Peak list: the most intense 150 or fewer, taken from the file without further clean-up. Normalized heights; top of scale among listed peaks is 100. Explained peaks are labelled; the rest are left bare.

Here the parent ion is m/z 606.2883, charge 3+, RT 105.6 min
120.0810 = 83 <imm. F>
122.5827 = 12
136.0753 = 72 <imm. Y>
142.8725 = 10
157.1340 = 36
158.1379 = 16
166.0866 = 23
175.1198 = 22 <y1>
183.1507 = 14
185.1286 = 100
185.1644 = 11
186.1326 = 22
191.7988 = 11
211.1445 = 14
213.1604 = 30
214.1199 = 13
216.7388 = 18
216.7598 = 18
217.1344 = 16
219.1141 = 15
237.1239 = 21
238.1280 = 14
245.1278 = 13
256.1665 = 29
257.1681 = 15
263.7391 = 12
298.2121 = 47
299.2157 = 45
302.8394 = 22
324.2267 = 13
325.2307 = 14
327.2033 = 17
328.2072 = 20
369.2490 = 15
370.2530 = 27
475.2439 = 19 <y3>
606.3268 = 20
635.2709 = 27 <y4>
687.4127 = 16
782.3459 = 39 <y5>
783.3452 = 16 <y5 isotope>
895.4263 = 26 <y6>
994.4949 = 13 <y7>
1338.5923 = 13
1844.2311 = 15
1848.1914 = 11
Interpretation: YPFAEGGTVLFC[Carbamidomethyl]HYR
Match confidence: 90%
PTMs: carbamidomethylation on C12
Formula: C85H117N21O22S
Monoisotopic mass: 1815.8403 Da
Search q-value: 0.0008
Protein: Nucleoid-associated protein PMI0825 (PMI0825, B4ET92)
Protein positions: 95-109
Organism: Proteus mirabilis
Measured neutral mass: 1815.843 Da
Order not shown by the fragments: Y1-T8, H13-Y14

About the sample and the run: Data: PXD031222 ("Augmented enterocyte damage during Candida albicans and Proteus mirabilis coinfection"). Species in the dataset: Candida albicans and Proteus mirabilis HI4320. Experimental condition: strain: HI4320; medium: KBM cell culture medium; treatment: none (unconditioned medium); time: 5 h. The enzyme used for digestion was trypsin. Acquired on Q Exactive HF.